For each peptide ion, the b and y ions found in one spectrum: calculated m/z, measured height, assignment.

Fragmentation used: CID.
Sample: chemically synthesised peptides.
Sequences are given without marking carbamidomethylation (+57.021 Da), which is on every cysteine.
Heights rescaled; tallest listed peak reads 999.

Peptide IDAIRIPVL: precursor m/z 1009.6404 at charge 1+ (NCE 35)
(569.341,140) = b5
(597.408,10) = y5
(682.425,50) = b6
(781.529,999) = y7
(878.546,40) = b8
(896.556,110) = y8

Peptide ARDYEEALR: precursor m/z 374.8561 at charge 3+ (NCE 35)
(175.119,190) = y1
(180.124,40) = y3²⁺
(228.146,90) = b2
(244.645,100) = y4²⁺
(253.622,30) = b4²⁺
(288.203,350) = y2
(309.166,90) = y5²⁺
(318.143,999) = b5²⁺
(343.172,70) = b3
(359.240,709) = y3
(382.664,220) = b6²⁺
(390.698,20) = y6²⁺
(418.183,240) = b7²⁺
(448.211,40) = y7²⁺
(474.725,50) = b8²⁺
(488.283,799) = y4
(506.236,320) = b4
(526.262,10) = y8²⁺
(617.325,80) = y5
(635.278,240) = b5
(764.321,40) = b6

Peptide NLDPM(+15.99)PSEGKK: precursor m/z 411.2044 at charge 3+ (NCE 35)
(228.134,190) = b2
(323.182,30) = y6²⁺
(343.161,40) = b3
(445.226,629) = y8²⁺
(461.272,10) = y4
(502.740,999) = y9²⁺
(559.282,100) = y10²⁺
(645.357,20) = y6